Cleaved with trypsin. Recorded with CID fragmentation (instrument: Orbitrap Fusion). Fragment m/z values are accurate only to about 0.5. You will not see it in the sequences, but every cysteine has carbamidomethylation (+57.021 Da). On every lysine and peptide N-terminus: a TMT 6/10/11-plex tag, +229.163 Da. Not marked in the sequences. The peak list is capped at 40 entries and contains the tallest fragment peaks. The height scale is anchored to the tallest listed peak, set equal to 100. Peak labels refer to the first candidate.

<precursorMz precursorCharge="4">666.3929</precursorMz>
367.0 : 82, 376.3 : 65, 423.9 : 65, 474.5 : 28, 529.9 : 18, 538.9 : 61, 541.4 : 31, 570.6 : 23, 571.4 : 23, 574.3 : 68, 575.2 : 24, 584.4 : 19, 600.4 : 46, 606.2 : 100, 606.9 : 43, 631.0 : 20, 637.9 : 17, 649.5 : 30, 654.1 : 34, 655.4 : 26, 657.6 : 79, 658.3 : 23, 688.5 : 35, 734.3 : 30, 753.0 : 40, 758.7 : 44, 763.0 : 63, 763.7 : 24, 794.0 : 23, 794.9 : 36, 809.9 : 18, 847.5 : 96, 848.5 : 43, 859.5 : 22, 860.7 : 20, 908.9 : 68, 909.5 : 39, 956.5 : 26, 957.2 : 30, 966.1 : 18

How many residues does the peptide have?
Residue count: 17.

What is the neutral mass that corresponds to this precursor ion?
Result 2661.542 Da; calc: (m/z − 1.00728) × 4.

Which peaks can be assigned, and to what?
{"y1": 376.3, "y4++": 474.5, "y7++": 631.0, "y8++": 688.5, "y9++": 753.0, "y10++": 809.9, "y12+++": 606.2, "b4": 734.3, "b5": 847.5, "b11++": 758.7, "b12++": 794.0, "y12++ or b14++": 908.9, "b5 isotope": 848.5}

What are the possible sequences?
IFEDIPTLEDLAETLKK
Certainty: 0.99
Competing matches: none

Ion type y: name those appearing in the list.
y1, y4, y7, y8, y9, y10 and y12.